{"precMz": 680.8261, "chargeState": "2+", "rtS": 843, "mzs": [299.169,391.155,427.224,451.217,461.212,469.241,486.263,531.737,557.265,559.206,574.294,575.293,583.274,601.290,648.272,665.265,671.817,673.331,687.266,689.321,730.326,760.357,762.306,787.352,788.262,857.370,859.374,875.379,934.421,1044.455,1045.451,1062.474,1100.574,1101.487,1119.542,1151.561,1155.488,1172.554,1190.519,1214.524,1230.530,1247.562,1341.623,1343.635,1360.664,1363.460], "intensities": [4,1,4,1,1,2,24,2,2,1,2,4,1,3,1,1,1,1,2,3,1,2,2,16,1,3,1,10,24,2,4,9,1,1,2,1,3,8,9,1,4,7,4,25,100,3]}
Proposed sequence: IGQQFDADPQNK
Confidence: 0.99
Mods: none
Formula: C58H89N17O21
Calculated monoisotopic mass: 1359.6419 Da
Bond coverage: 8 of 11
From protein: Uncharacterized protein (PDIGIT_LOCUS14105, A0A9W4USZ3)
Organism: Periconia digitata
Measured neutral mass: 1359.638 Da
Stretches of unproven order: G2-Q3, P9-N11
Ions assigned: b3 (299.169), internal-QFD (391.155), b4 (427.224), internal-GQQF (461.212), y4-NH3 (469.241), y4 (486.263), y9^2 (531.737), b5-NH3 (557.265), b5 (574.294), y5-H2O (583.274), y5 (601.290), precursor-H2O^2 (671.817), b6 (689.321), b7 (760.357), y7 (787.352), b8-H2O (857.370), b8 (875.379), y8 (934.421), y9-H2O (1044.455), y9-NH3 (1045.451), y9 (1062.474), b11 (1214.524), y11-NH3 (1230.530), y11 (1247.562)

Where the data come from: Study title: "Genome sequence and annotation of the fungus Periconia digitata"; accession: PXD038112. Organism: Periconia digitata. Conditions of this sample: strain: Y3 (CNCM I-4278); material: mycelium. Digestion: trypsin. Mass spectrometer: timsTOF Pro.